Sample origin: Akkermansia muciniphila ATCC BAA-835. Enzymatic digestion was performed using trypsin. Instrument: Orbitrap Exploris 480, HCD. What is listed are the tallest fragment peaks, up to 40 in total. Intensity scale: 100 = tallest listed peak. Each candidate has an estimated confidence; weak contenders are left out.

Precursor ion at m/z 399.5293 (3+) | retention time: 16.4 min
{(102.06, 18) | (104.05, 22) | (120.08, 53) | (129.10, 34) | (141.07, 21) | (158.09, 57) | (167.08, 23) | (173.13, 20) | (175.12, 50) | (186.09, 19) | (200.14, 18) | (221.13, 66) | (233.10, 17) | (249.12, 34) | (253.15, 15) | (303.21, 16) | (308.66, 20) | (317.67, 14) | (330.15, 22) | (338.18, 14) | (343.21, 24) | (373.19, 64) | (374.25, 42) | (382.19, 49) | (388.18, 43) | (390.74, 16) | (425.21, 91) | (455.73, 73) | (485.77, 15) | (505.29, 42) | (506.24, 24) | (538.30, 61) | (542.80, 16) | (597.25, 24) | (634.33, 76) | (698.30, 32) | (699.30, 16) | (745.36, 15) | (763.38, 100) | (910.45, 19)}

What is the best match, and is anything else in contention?
#1 NATFEEMAKR, 0.99

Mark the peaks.
imm(E): 102.06
imm(M): 104.05
imm(F): 120.08
a2+: 158.09
y1+: 175.12
b2+: 186.09
internal AK: 200.14
internal TF-CO: 221.13
internal TF: 249.12
y4++: 253.15
y2+: 303.21
y5-H2O++: 308.66
y5++: 317.67
y6-H2O++: 373.19
y3+: 374.25
y6++: 382.19
y7++: 455.73
y4+: 505.29
y5+: 634.33
y6-H2O+: 745.36
y6+: 763.38
y7+: 910.45

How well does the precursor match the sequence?
Expected m/z 399.5291; deviation +0.4 ppm.

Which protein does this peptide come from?
PpiC-type peptidyl-prolyl cis-trans isomerase (Amuc_0289, B2UMS5), residues 275 to 284.

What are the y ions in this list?
y1, y2, y3, y4, y5, y6 and y7.

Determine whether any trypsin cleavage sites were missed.
1 missed: after K9.